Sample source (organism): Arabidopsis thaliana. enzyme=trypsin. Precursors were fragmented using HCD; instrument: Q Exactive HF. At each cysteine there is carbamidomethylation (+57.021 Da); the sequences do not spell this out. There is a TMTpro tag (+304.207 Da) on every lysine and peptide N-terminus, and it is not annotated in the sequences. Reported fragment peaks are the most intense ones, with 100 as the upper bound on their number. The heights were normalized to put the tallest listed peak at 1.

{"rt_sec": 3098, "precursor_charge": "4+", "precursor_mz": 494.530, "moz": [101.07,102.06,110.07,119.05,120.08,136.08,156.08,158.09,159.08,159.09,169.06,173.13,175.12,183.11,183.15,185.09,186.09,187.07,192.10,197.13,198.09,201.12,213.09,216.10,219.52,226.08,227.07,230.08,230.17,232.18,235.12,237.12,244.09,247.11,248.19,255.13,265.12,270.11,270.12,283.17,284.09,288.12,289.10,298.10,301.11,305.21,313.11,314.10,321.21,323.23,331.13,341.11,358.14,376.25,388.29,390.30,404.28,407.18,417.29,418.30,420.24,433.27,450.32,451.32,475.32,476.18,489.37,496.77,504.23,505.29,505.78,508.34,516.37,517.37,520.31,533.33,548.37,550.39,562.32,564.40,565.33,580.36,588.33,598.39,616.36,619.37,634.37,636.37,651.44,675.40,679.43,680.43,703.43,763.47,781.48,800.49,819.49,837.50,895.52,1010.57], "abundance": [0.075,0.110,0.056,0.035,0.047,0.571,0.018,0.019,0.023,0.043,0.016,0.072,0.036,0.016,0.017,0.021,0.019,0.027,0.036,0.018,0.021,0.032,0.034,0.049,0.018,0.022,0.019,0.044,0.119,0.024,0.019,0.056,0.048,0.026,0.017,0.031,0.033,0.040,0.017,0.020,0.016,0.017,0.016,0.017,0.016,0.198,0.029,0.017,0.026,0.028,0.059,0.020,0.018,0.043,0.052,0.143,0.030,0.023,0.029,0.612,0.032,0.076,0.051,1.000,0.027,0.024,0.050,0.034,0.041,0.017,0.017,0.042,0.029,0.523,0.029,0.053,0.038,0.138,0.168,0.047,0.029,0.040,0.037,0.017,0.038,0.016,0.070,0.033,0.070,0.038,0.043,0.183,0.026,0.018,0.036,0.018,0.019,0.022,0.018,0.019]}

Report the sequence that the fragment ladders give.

Precursor record: m/z 494.530 | charge 4+ | neutral mass 1974.091 Da.

From a start of water plus a proton (19.018), the y ions read from the C-terminal end:
y1 451.32: +432.30 = K(+304.21)
y2 550.39: +99.07 = V
y3 651.44: +101.05 = T
y 837.50: +186.06 = a gap consistent with W, or A + D, or E + G
Beyond the last y ion, up to the whole peptide (MH+): 1137.60 = a gap, left open

b ladder, starting at 1.007 for a proton, read from the N-terminus:
b1 418.30: +417.29 = L/I with the terminal +304.21
b2 517.37: +99.07 = V
b3 680.43: +163.06 = Y
b4 781.48: +101.05 = T
b5 895.52: +114.04 = N

b 895.52 plus y 837.50 differs from the neutral mass plus two protons by 243.09 = a gap consistent with D + Q, or E + N, or G + W

What the steps support is LVYTN[gap 243.09][gap 186.06]TVK; they leave the rest open. L stands for leucine or isoleucine, which have the same mass.

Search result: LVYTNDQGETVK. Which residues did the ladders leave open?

243.09 Da is DQ, whose residues add up to 243.086.
186.06 Da is GE, whose residues add up to 186.064.
Peptide mass: 1974.092 Da (calculated).

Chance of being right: 99%
Annotation:
ion	m/z
y1	451.32
b1	418.30
imm(Y)	136.08
b2	517.37
cleaved tag	305.21
b3	680.43
a1	390.30
y2	550.39
imm(E)	102.06
imm(Q)	101.07
int(TV-CO)	173.13
y3	651.44
int(TND)	331.13
int(YT-CO)	237.12
a2	489.37
int(TN)	216.10
int(DQ)	244.09
int(ND)	230.08
int(GET-H2O)	270.11
b4	781.48
int(YT)	265.12
int(TV)	201.12
int(TND-H2O)	313.11
int(GE)	187.07
int(YT-H2O)	247.11
int(GE-CO)	159.08
y5	837.50
int(TN-H2O)	198.09
int(QG-CO)	158.09
int(QG)	186.09
y5-H2O	819.49
int(NDQ)	358.14
b4-H2O	763.47
b5	895.52
int(GET)	288.12
int(GE-H2O)	169.06
int(DQG)	301.11
int(TV-H2O)	183.11